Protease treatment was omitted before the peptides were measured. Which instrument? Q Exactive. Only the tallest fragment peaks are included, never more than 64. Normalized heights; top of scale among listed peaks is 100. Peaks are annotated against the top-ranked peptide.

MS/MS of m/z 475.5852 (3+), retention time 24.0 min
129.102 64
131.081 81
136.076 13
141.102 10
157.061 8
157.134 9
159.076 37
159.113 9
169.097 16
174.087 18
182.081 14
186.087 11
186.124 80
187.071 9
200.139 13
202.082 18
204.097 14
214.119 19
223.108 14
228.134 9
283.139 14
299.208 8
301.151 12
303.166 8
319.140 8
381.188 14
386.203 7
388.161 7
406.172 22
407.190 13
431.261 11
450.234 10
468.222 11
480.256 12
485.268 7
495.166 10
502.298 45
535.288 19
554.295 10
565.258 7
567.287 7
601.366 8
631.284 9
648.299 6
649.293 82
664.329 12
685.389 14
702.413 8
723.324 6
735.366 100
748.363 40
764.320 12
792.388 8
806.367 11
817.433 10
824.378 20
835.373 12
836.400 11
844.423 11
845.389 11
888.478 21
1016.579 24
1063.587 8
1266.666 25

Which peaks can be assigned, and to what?
204.097: y2 +QG, 303.166: y3 +V, 431.261: y4 +K, 502.298: y5 +A, 601.366: y6 +V, 702.413: y7 +T, 817.433: y8 +D, 888.478: y9 +A, 1016.579: y10 +K, 1266.666: y12 +SY, 159.076: b2 +SA, 723.324: b7, 824.378: b8 +T, 186.087: y2-H2O, 187.071: y2-NH3, 485.268: y5-NH3, 685.389: y7-NH3, 806.367: b8-H2O, 131.081: a2, 299.208: int VAK, 450.234: int ASYK, 136.076: Imm-Y

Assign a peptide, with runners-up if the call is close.
1. SASYKADTVAKVQG 99%
Further peaks fit a co-eluting peptide: NVAEKGPAY (2+), giving 182.081: y1, 214.119: b2, 407.190: y4, 535.288: y5, 664.329: y6, 735.366: y7